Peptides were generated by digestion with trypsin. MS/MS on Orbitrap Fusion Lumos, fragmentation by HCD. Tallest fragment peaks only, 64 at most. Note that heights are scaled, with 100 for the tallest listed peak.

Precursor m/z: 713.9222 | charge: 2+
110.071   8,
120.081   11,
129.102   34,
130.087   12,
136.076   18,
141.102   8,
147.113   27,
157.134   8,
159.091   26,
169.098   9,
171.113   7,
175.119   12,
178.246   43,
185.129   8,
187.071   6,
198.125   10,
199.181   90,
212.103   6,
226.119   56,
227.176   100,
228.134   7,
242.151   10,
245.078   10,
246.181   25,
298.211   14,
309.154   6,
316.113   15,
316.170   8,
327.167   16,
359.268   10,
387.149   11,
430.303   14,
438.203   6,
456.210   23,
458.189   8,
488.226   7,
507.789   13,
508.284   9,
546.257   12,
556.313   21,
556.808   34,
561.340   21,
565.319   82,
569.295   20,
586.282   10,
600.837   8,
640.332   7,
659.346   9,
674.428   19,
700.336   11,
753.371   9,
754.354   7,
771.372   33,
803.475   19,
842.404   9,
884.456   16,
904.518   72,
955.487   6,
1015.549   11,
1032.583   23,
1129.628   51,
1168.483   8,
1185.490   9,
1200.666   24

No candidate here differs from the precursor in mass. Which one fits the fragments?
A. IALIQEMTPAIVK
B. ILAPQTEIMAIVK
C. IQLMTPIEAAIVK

Candidate B: ILAPQTEIMAIVK. b and y ions matched: 8 for A, 15 for B and 5 for C.

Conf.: 99%
Peaks accounted for:
y1-H2O	129.102
y1-NH3	130.087
internal AP-CO	141.102
y1	147.113
internal LA-CO	157.134
internal AP	169.098
internal LA	185.129
internal PQ-CO	198.125
a2	199.181
internal PQ	226.119
b2	227.176
y2	246.181
b3	298.211
internal PQT-H2O	309.154
internal IMA	316.170
internal PQT	327.167
y3	359.268
y4	430.303
internal PQTE	456.210
y9-H2O++	507.789
y9-NH3++	508.284
y10-H2O++	556.313
y10-NH3++	556.808
y5	561.340
y10++	565.319
internal PQTEI	569.295
y11++	600.837
y6	674.428
internal PQTEIM	700.336
y7	803.475
y8	904.518
y9-NH3	1015.549
y9	1032.583
y10	1129.628
y11	1200.666